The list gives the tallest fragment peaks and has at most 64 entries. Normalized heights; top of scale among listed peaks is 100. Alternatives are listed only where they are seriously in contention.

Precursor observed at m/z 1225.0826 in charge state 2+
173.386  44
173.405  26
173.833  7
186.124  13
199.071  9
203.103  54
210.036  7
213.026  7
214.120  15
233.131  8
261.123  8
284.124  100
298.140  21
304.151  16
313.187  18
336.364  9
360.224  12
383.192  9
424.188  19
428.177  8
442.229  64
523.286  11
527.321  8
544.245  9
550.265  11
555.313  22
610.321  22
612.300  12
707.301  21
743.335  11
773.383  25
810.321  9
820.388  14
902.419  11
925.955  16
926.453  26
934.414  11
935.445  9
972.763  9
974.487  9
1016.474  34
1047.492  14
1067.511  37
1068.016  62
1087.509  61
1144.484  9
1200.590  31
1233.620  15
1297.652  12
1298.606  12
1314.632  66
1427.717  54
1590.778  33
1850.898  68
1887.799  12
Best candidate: DTVPADPYYLNLANEYSYNVK, very high
Modifications: none
Monoisotopic mass: 2448.1485 Da
Error: +0.9 ppm
Share of listed intensity explained: 63%
Bonds covered: 13 of 20
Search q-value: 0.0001
Observed mass: 2448.151 Da
Termini: one end was not made by the enzyme
Peak assignments: 360.224 [y3+ +NVK] | 523.286 [y4+ +Y] | 610.321 [y5+ +S] | 773.383 [y6+ +Y] | 902.419 [y7+ +E] | 1016.474 [y8+ +N] | 1087.509 [y9+ +A] | 1200.590 [y10+ +L] | 1314.632 [y11+ +N] | 1427.717 [y12+ +L] | 1590.778 [y13+ +Y] | 1850.898 [y15+ +PY] | 925.955 [y15++] | 1067.511 [y18++ +PAD] | 199.071 [b2-H2O+] | 298.140 [b3-H2O+] | 186.124 [int NV-CO] | 214.120 [int NV] | 233.131 [int PY-CO] | 261.123 [int PY] | 284.124 [int PAD] | 383.192 [int VPAD] | 424.188 [int PYY] | 707.301 [int PADPYY] | 926.453 [y15++ 13C] | 1068.016 [y18++ 13C]

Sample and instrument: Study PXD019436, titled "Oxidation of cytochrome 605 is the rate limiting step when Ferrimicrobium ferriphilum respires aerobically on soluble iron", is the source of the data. The sample was obtained from Ferrimicrobium acidiphilum DSM 19497. The study asks which respiratory proteins let the acidophilic actinobacterium Ferrimicrobium acidiphilum oxidise extracellular ferrous iron, combining in situ absorbance kinetics on intact cells with genomic and proteomic analysis. For the proteome, a single cell pellet was digested and fractionated offline into 12 fractions, each analysed by LC-MS/MS. The sample: run type: fraction series; strain: DSM 19497; material: cells; fraction: basic reverse phase fraction 10. Digestion of the proteins employed trypsin. The mass spectrometer used was Orbitrap Fusion, with HCD as the fragmentation method.